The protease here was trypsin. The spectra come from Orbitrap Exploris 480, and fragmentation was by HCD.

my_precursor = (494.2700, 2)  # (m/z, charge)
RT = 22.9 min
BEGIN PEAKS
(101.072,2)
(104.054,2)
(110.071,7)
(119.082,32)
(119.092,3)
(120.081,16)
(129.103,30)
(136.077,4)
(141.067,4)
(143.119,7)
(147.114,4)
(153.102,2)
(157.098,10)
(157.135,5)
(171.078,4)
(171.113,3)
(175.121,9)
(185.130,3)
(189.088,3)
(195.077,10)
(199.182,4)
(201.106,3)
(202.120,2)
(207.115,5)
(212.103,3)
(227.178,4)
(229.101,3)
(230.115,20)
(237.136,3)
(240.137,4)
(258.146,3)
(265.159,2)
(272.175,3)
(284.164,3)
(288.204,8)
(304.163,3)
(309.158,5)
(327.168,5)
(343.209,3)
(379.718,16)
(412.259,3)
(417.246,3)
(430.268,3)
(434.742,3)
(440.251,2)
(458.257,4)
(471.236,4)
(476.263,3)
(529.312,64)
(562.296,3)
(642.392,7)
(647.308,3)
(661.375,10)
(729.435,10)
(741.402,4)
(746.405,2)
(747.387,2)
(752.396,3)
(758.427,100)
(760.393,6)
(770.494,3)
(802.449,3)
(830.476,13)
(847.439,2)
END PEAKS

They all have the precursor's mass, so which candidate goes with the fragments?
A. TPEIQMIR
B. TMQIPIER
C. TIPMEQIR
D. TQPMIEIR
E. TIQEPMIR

D fits best. The b and y ions that match come to 2 for A, 3 for B, 2 for C, 8 for D and 2 for E.

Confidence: 98%
Peak annotations: y1 = 175.121, y2 = 288.204, y3 = 417.246, y5 = 661.375, y6 = 758.427, y6++ = 379.718, b2 = 230.115, b3 = 327.168, y6-NH3 = 741.402, y7-H2O++ = 434.742, b2-H2O = 212.103, b3-H2O = 309.158, a2 = 202.120, Imm-Q = 101.072, Imm-M = 104.054
Further peaks fit a co-eluting peptide: GVTSLPGSLR, charge 2, m/z 493.79; its peaks: b2 = 157.098, b3 = 258.146, y5 = 529.312, y7 = 729.435, y8 = 830.476